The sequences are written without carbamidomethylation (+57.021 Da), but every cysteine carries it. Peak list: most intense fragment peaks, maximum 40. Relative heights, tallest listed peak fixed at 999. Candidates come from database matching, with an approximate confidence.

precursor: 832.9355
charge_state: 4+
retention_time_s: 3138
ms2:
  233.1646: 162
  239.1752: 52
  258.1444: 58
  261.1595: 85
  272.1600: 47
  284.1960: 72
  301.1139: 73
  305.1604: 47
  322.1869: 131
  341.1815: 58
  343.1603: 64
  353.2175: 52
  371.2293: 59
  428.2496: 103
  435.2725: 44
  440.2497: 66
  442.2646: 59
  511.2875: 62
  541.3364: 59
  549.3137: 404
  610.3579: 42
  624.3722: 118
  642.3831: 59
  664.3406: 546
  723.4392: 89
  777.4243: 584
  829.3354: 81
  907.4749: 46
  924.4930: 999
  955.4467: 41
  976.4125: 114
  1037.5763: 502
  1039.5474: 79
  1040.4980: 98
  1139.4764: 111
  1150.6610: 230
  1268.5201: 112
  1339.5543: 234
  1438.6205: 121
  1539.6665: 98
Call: VALSGLTVAEYFRDQEGQDVLLFIDNIFR 99%
PTMs: none
Molecular formula: C152H234N38O46
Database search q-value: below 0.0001
Protein's organism: Echinococcus multilocularis
Observed mass: 3327.713 Da
Residues whose order the peaks leave open: V1-L3, V8-D19, F28-R29
Labelled peaks:
233.1646,int(LF-CO)
258.1444,int(LSG)
261.1595,int(LF)
272.1600,int(ALS)
284.1960,b3
301.1139,int(GQD)
305.1604,y2-NH3
322.1869,y2
343.1603,int(QDV)
353.2175,b4-H2O
371.2293,b4
428.2496,b5
435.2725,y3
541.3364,b6
549.3137,y4
624.3722,b7-H2O
642.3831,b7
664.3406,y5
723.4392,b8-H2O
777.4243,y6
907.4749,y7-NH3
924.4930,y7
1037.5763,y8
1040.4980,b19²⁺
1150.6610,y9

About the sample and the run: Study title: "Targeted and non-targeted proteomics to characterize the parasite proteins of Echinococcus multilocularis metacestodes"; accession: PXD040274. Source organism: Echinococcus multilocularis. Recorded for this sample: material: metacestode vesicle tissue; method: nanoLC C18, Q Exactive, data-dependent label-free. Cleavage enzyme: trypsin. Which fragmentation method? HCD.